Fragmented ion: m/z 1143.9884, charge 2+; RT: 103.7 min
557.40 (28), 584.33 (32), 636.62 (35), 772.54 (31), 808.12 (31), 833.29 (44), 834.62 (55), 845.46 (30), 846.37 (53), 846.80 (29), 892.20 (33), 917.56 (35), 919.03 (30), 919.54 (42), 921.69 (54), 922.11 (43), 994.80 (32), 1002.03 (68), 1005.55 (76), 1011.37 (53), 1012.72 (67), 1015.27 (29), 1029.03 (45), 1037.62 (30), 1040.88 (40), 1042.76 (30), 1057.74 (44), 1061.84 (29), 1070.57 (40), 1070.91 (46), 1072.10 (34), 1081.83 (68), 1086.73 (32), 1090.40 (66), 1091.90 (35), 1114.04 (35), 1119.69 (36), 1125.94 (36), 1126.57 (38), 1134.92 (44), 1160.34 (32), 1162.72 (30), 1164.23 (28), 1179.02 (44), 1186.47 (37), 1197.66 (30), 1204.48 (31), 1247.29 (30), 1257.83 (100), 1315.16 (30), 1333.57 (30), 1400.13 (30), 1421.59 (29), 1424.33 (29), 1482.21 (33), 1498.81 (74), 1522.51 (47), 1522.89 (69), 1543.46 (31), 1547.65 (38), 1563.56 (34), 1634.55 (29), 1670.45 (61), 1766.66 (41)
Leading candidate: EASSFDQPLDWDTSSVTDMR [low, 60%]
Fragment ions:
m/z 845.46: b8-NH3
m/z 1011.37: y9
m/z 1090.40: b10
m/z 1134.92: parent-H2O++
m/z 1197.66: y10
m/z 1522.89: y13

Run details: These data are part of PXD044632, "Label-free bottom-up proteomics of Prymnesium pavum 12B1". The sample analysed here came from Prymnesium parvum. Conditions of this sample: strain: 12B1; material: lyophilized cell pellet; extract: tryptic peptides (urea/SDS lysate). The digestion used trypsin. Data were collected with CID fragmentation on Orbitrap Fusion. Fragment masses are of low resolution, good to about 0.5 m/z.